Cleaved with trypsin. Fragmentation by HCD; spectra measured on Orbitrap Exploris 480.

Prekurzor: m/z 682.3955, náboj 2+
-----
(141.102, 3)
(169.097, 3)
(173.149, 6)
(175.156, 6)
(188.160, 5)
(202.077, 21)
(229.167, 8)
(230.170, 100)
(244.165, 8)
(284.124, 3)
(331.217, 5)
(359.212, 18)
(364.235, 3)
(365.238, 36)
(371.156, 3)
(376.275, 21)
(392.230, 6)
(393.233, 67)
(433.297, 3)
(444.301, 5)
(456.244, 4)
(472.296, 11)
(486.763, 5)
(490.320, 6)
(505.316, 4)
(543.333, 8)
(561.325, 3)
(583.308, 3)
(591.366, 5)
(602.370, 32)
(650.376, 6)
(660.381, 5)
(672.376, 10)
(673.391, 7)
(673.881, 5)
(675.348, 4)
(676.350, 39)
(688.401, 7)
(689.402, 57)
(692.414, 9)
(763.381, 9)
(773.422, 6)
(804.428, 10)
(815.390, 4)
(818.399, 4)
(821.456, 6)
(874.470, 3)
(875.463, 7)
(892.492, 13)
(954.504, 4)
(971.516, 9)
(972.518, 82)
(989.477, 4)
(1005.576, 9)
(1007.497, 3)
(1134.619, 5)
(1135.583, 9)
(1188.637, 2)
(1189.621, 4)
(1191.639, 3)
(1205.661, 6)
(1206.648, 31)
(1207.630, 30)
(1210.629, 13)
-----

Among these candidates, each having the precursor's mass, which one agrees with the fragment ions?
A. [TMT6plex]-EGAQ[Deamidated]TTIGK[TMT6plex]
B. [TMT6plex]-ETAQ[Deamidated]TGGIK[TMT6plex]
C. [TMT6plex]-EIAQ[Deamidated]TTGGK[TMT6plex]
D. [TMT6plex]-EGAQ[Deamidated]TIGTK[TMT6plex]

It's C: [TMT6plex]-EIAQ[Deamidated]TTGGK[TMT6plex]. b and y ions matched: 5 for A, 4 for B, 14 for C and 3 for D.

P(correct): 0.99
Assignments:
230.170: whole tag
331.217: a1
359.212: b1
376.275: y1
433.297: y2
444.301: a2
472.296: b2
490.320: y3
543.333: b3
591.366: y4
672.376: b4
673.391: precursor-18^2+
673.881: precursor-17^2+
692.414: y5
773.422: b5
804.428: y6-17
821.456: y6
874.470: b6
875.463: y7-17
892.492: y7
1005.576: y8